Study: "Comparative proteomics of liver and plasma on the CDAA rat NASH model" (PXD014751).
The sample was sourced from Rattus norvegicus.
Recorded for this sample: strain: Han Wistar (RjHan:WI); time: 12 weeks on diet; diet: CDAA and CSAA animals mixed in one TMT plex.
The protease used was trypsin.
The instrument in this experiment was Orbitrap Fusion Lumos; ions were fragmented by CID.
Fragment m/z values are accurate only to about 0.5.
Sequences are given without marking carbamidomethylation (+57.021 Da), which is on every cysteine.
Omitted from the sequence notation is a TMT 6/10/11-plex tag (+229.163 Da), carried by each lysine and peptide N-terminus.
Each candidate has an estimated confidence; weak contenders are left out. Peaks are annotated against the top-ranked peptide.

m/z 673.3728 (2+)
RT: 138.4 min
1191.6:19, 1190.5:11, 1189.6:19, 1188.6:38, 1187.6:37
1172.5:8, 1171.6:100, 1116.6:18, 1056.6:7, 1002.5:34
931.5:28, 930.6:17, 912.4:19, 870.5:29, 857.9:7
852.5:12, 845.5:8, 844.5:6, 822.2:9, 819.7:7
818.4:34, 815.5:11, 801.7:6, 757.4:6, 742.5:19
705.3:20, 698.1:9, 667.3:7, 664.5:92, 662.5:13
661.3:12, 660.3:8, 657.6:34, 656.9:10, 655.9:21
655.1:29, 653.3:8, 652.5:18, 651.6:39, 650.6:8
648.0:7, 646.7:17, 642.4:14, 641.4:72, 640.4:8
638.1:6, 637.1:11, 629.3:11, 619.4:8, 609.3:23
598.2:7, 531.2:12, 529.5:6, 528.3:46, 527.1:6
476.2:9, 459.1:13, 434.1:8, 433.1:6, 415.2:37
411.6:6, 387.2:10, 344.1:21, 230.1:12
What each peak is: 476.2 = y3 +WDR | 705.3 = y5 +TQ | 818.4 = y6 +L | 931.5 = y7 +I | 1002.5 = y8 +A | 344.1 = b1 +N | 415.2 = b2 +A | 528.3 = b3 +I | 641.4 = b4 +L | 742.5 = b5 +T | 870.5 = b6 +Q | 1056.6 = b7 +W | 1171.6 = b8 +D | 459.1 = y3-NH3 | 852.5 = b6-H2O | 387.2 = a2 | 664.5 = prec-H2O^2+ | 529.5 = b3 13C | 642.4 = b4 13C | 1172.5 = b8 13C
Best hit: NAILTQWDR
Conf.: almost certain
PTMs: only the fixed ones | Chemical formula: C57[13C]4H97N16[15N]O17 | Theoretical neutral mass: 1344.7353 Da | Matched intensity: 50% | Bond coverage: 8 of 8 | Precursor neutral mass: 1344.731 Da | Order not shown by the fragments: none